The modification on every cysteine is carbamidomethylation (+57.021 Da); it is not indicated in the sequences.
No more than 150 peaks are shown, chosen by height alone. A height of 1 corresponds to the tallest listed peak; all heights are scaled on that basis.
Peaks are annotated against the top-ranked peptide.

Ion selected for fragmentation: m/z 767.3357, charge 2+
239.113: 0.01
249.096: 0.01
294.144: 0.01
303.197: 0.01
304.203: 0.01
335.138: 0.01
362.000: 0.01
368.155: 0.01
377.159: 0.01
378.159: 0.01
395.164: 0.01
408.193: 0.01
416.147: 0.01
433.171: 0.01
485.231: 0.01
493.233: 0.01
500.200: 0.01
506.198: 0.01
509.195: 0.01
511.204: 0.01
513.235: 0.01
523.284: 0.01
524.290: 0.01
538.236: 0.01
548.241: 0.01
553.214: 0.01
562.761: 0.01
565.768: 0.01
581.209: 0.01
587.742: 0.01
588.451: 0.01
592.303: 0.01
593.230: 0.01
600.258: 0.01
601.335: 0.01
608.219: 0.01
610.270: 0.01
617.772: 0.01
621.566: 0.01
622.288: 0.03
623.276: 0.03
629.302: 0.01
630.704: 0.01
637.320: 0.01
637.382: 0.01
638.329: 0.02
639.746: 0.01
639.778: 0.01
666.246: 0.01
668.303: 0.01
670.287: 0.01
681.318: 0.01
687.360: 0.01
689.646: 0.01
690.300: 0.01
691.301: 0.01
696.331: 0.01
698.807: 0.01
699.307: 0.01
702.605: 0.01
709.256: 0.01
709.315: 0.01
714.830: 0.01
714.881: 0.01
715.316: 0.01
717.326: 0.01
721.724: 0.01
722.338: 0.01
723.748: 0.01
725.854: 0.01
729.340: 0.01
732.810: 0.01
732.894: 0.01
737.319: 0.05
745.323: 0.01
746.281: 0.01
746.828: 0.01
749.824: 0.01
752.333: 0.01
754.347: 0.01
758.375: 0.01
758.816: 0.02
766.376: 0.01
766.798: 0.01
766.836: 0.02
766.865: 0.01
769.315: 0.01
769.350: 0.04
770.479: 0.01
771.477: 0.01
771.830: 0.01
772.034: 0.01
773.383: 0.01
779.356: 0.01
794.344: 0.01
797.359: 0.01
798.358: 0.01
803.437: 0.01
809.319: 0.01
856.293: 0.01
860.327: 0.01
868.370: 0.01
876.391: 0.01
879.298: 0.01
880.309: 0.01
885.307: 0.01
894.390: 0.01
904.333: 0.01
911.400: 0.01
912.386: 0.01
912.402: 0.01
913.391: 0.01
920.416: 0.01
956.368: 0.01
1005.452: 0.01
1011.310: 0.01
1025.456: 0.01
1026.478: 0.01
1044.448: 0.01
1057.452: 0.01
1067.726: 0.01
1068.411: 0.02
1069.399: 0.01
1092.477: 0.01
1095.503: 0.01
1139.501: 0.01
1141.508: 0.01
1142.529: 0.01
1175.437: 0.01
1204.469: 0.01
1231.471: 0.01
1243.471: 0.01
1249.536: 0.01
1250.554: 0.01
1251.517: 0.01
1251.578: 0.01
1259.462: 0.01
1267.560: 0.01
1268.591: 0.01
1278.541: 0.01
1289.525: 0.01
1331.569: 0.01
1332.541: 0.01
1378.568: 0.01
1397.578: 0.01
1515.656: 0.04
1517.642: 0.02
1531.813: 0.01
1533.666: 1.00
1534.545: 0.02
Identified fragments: none made
Peptide candidates: no peptide assigned

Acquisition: The sample was sourced from Mus musculus. Recorded for this sample: method: nanoLC-MS/MS, timsTOF Pro. Enzyme: trypsin.